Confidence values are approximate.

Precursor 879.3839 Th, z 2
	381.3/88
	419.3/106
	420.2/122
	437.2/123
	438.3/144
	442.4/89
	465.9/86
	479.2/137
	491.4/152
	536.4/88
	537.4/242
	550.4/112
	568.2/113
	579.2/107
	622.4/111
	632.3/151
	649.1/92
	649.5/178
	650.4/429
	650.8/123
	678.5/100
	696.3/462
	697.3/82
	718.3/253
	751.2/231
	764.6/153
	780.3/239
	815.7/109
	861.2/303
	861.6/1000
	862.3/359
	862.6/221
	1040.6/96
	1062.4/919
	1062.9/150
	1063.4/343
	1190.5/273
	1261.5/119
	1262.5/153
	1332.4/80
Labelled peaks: 479.2 -> b(6)-H2O; 550.4 -> b(7)-H2O or y(5); 568.2 -> b(7); 622.4 -> y(12)-H2O(2+); 678.5 -> b(8)-H2O; 696.3 -> b(8); 697.3 -> b(8)+i; 718.3 -> y(7); 1040.6 -> b(11); 1062.4 -> y(10); 1190.5 -> y(11); 1261.5 -> y(12); 1332.4 -> y(13)
Sequence: ADAPAAAQPSC[Carbamidomethyl]PASAGC[Carbamidomethyl]R (prob. 0.90)
Modifications: carbamidomethylation on C11 and carbamidomethylation on C17
Molecular formula: C69H112N24O26S2
Calculated mass: 1756.7621 Da
Error: -5.0 ppm
Share of listed intensity explained: 34%
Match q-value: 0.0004
From protein: SREBP regulating gene protein (AB1Y20_016410, A0AB34ICM7)
Taxon: Prymnesium parvum
Measured neutral mass: 1756.753 Da
Order taken from the database: A1-A5, P9-C11, P12-R18

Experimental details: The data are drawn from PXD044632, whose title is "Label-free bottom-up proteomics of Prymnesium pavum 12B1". Derived from Prymnesium parvum. The sample: strain: 12B1; material: lyophilized cell pellet; extract: tryptic peptides (urea/SDS lysate). Cleavage enzyme: trypsin. Mass spectrometer Orbitrap Fusion, fragmentation CID. Fragment masses are of low resolution, good to about 0.5 m/z.